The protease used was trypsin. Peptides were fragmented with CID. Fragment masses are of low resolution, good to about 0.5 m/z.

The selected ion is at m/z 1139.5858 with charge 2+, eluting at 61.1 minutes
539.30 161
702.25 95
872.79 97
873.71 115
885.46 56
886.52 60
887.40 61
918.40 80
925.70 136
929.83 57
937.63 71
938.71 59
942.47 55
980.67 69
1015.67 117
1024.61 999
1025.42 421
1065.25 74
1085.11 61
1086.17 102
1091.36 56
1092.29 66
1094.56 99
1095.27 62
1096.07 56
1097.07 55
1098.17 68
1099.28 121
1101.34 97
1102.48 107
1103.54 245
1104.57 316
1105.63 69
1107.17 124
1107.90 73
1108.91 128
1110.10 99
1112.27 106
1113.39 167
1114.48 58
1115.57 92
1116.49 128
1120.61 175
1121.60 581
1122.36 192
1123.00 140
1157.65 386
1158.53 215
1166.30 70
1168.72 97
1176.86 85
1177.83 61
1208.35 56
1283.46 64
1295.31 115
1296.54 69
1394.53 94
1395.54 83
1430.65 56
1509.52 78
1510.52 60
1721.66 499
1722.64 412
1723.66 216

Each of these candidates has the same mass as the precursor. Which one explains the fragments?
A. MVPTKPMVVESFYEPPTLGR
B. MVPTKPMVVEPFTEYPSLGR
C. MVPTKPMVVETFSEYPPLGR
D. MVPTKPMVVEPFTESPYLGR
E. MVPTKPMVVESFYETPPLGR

Choice C (MVPTKPMVVETFSEYPPLGR).

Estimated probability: 99%
Explained peaks: y5 539.30, y6 702.25, y8 918.40, y9 1065.25, y10 1166.30, y11 1295.31, y12 1394.53, y15 1721.66, y16^2+ 925.70, y18^2+ 1024.61, b10 1112.27, b10-H2O 1094.56, b10-NH3 1095.27, b13-NH3 1430.65, y12 isotope 1395.54, y15 isotope 1722.64